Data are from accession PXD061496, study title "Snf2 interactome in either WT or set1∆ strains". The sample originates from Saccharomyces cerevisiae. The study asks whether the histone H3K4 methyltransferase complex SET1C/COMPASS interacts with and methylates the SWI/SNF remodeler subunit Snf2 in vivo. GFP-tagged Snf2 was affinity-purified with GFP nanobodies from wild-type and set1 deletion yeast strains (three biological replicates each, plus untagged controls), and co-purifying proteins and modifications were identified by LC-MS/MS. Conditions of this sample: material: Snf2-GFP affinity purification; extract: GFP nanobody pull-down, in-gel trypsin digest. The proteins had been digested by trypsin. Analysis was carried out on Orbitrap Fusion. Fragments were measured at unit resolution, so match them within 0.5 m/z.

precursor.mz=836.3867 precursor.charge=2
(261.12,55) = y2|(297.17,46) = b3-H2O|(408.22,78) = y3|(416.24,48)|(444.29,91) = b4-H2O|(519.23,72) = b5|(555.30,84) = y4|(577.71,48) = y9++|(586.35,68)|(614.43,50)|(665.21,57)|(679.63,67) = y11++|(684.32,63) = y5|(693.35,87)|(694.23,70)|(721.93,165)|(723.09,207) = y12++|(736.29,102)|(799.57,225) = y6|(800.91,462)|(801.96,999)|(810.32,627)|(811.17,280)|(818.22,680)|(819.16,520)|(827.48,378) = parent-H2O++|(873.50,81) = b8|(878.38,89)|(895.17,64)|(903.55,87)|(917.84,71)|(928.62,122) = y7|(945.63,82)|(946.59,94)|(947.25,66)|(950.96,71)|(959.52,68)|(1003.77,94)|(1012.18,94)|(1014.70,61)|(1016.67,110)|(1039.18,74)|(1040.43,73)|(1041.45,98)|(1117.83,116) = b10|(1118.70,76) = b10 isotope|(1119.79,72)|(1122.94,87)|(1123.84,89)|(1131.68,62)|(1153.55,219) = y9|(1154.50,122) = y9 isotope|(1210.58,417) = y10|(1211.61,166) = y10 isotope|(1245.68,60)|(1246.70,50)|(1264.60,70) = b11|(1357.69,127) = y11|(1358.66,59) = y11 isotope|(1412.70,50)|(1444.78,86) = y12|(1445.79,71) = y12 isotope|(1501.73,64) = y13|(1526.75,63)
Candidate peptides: {"(cam)-IGSFGPQEDEFFNK": "leaning"}
Precursor neutral mass: 1670.759 Da